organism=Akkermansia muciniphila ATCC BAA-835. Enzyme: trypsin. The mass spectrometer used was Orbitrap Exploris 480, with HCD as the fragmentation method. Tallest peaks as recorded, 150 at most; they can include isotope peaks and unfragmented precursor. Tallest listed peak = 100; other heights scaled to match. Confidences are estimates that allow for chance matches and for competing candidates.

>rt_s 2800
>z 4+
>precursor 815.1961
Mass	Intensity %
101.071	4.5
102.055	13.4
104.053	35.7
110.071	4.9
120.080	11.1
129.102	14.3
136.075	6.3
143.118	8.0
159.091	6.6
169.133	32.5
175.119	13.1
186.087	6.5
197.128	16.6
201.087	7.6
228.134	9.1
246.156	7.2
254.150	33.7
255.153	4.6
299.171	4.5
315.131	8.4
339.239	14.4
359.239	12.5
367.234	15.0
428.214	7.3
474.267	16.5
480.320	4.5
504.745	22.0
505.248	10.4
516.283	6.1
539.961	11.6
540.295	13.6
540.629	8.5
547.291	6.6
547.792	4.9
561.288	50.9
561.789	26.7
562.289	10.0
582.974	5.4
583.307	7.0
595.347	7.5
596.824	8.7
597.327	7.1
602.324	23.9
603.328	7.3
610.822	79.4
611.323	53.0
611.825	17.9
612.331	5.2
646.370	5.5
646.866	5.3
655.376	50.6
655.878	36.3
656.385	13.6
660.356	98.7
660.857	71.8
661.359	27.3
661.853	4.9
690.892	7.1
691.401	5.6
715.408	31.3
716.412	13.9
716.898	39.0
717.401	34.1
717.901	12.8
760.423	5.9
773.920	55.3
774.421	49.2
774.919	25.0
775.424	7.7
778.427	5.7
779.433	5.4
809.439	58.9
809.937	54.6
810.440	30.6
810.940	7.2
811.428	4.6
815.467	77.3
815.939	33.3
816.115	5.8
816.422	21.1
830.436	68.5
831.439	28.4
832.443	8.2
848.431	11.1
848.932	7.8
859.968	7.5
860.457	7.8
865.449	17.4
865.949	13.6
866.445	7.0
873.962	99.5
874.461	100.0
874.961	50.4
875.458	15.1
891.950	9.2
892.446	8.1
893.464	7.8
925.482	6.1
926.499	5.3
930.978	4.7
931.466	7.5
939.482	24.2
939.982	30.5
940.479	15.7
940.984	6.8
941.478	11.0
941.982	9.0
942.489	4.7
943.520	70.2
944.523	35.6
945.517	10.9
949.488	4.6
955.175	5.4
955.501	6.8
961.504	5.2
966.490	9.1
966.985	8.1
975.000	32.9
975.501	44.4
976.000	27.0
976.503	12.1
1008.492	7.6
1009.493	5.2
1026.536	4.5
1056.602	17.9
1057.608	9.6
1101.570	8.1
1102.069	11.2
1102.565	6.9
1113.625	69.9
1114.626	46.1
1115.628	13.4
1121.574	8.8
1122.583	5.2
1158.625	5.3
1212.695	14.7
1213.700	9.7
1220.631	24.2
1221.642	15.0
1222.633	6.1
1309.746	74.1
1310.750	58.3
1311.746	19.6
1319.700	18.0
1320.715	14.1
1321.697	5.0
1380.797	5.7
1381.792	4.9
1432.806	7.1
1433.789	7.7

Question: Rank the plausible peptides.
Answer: AVSNRHIDDLVVLNAEMAPVGIIDLQDLAR 0.90

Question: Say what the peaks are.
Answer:
mz,ion
175.119,y1
246.156,y2
359.239,y3
474.267,y4
602.324,y5
715.408,y6
830.436,y7
943.520,y8
1056.602,y9
1113.625,y10
1212.695,y11
1309.746,y12
655.376,y12++
1380.797,y13
690.892,y13++
778.427,b7
893.464,b8
1008.492,b9
504.745,b9++
1121.574,b10
561.288,b10++
1220.631,b11
610.822,b11++
1319.700,b12
660.356,b12++
716.898,b13++
773.920,b14++
516.283,b14+++
809.439,b15++
539.961,b15+++
873.962,b16++
582.974,b16+++
939.482,b17++
975.000,b18++
1101.570,b21++
926.499,y8-NH3
646.370,y12-H2O++
961.504,y18-NH3++
760.423,b7-H2O
865.449,b16-NH3++
966.490,b18-NH3++
143.118,a2
169.133,int PV-CO
186.087,int NA
197.128,int PV
201.087,int AE
228.134,int LN
254.150,int PVG
299.171,int LNA
315.131,int NAE
367.234,int PVGI
428.214,int LNAE
480.320,int PVGII
595.347,int PVGIID
101.071,Imm-Q
102.055,Imm-E
104.053,Imm-M
110.071,Imm-H
255.153,int PVG iso1
505.248,b9++ iso1
540.295,b15+++ iso1
540.629,b15+++ iso2
561.789,b10++ iso1
562.289,b10++ iso2
583.307,b16+++ iso1
603.328,y5 iso1
611.323,b11++ iso1
611.825,b11++ iso2
612.331,b11++ iso3
646.866,y12-H2O++ iso1
655.878,y12++ iso1
656.385,y12++ iso2
660.857,b12++ iso1
661.359,b12++ iso2
716.412,y6 iso1
717.401,b13++ iso1
717.901,b13++ iso2
774.421,b14++ iso1
774.919,b14++ iso2
775.424,b14++ iso3
779.433,b7 iso1
809.937,b15++ iso1
810.440,b15++ iso2
810.940,b15++ iso3
831.439,y7 iso1
832.443,y7 iso2
865.949,b16-NH3++ iso1
866.445,b16-NH3++ iso2
874.461,b16++ iso1
874.961,b16++ iso2
875.458,b16++ iso3
939.982,b17++ iso1
940.479,b17++ iso2
940.984,b17++ iso3
944.523,y8 iso1
966.985,b18-NH3++ iso1
975.501,b18++ iso1
976.000,b18++ iso2
976.503,b18++ iso3
1009.493,b9 iso1
1057.608,y9 iso1
1102.069,b21++ iso1
1102.565,b21++ iso2
1114.626,y10 iso1
1115.628,y10 iso2
1122.583,b10 iso1
1213.700,y11 iso1
1221.642,b11 iso1
1310.750,y12 iso1
1311.746,y12 iso2
1381.792,y13 iso1

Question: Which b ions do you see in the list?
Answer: b7, b8, b9, b10, b11, b12, b13, b14, b15, b16, b17, b18 and b21.

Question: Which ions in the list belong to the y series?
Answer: y1, y2, y3, y4, y5, y6, y7, y8, y9, y10, y11, y12 and y13.

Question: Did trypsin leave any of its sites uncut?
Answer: 1, located after R5.

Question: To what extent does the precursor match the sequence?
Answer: From the calculated m/z, 815.1882, an error of +9.7 ppm follows.